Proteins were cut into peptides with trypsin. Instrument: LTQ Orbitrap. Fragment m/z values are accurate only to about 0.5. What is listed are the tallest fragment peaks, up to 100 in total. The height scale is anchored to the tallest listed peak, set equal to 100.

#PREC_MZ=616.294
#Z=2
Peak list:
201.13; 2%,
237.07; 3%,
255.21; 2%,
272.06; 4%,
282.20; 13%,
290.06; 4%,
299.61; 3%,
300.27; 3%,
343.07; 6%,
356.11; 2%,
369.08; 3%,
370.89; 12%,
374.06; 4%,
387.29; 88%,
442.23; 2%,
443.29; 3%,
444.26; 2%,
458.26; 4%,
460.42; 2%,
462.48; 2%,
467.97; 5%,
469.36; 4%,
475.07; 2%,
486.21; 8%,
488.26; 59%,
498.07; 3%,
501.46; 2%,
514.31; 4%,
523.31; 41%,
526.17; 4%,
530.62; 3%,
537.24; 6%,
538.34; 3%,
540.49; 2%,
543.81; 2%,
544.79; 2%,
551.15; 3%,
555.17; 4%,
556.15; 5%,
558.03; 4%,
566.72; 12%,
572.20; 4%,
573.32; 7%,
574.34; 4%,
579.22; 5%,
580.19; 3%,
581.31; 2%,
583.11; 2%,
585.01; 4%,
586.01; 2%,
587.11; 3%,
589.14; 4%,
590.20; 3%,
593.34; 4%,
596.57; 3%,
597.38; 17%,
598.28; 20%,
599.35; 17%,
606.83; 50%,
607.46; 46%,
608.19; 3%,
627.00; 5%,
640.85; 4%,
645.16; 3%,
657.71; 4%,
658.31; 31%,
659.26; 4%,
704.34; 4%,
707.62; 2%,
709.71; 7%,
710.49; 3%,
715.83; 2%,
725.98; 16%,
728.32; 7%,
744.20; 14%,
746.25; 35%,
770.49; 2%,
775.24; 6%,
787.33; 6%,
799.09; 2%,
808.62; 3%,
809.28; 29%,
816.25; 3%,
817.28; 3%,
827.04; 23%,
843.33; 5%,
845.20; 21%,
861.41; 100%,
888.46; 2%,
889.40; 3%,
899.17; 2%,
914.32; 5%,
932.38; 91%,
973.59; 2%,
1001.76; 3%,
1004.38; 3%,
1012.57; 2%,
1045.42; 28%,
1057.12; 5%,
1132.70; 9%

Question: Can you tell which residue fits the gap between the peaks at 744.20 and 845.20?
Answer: For a gap of 101.00, the match is threonine (T), with residue mass 101.05.

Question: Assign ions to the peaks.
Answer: b3-H2O at 282.20; y2 at 290.06; y3 at 387.29; b5 at 486.21; y4 at 488.26; y9²⁺ at 523.31; y10²⁺ at 566.72; b6-H2O at 597.38; prec-H2O²⁺ at 606.83; y6-H2O at 728.32; b7 at 744.20; y6 at 746.25; y7-H2O at 843.33; b8 at 845.20; y7 at 861.41; y8 at 932.38; y9 at 1045.42; y10 at 1132.70

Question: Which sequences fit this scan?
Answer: VSIADEETPDR
How sure: almost certain, 99%
Other possibilities: -

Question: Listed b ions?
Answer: b5, b7 and b8.